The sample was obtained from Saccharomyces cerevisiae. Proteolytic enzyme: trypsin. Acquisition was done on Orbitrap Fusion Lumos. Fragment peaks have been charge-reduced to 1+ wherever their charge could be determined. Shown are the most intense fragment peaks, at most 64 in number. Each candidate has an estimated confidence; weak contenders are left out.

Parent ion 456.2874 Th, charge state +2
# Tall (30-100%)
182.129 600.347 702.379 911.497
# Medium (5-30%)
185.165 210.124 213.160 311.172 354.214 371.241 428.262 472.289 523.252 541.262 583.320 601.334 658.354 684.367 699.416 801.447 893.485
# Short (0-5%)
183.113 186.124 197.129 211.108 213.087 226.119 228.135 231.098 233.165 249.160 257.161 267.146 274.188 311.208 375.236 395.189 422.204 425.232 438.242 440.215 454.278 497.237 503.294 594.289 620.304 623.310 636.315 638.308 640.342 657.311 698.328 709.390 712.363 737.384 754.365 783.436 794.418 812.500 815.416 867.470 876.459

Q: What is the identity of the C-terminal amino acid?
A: Arginine (R).

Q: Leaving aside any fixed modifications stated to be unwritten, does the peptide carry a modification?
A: None.

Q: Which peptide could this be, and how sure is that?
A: VIVPQTVR
Reliability: almost certain, 99%

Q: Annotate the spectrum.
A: 600.35 (y5); 699.42 (y6); 185.17 (a2); 213.16 (b2); 583.32 (y5-NH3); 503.29 (y4); 812.50 (y7); 257.16 (y2-NH3); 274.19 (y2); 375.24 (y3)

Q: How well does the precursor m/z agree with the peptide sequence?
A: Using the theoretical m/z of 456.2873, one obtains an error of +0.3 ppm.